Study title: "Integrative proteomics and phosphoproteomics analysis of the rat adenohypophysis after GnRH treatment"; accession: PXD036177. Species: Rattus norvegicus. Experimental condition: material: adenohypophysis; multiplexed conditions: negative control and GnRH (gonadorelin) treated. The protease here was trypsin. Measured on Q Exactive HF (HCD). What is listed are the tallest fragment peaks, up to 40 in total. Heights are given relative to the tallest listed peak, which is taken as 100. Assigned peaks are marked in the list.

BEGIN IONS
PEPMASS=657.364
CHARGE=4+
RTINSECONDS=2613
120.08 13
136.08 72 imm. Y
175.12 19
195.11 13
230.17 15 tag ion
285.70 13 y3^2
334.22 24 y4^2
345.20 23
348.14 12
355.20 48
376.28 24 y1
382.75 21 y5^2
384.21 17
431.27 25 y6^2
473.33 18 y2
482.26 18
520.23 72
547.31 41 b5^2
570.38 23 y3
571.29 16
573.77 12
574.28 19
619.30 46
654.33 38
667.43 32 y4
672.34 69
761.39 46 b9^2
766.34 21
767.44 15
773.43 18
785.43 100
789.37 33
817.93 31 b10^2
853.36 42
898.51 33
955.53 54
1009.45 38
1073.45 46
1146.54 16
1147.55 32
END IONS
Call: (+229.16)-K(+229.16)YPMDPDSELMPPPPPK(+229.16)
ID confidence: near certain, 99%
Chemical formula: C112[13C]12H195N22[15N]3O32S2 | Theoretical neutral mass: 2625.4155 Da | Explained intensity: 30% | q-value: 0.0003 | Source protein: mRNA-capping enzyme (Rngtt, A6IIL7) | Residues: 575-591 | Taxon: Rattus norvegicus | Observed mass: 2625.427 Da
Probable co-eluting peptide: (+229.16)-DPETLLGYSM(+15.99)VGC(+57.02)QR (3+, m/z 657.66): 175.12 y1, 520.23 y4, 571.29 b3, 619.30 y5, 672.34 b4, 766.34 y6, 785.43 b5, 853.36 y7, 898.51 b6, 955.53 b7, 1073.45 y9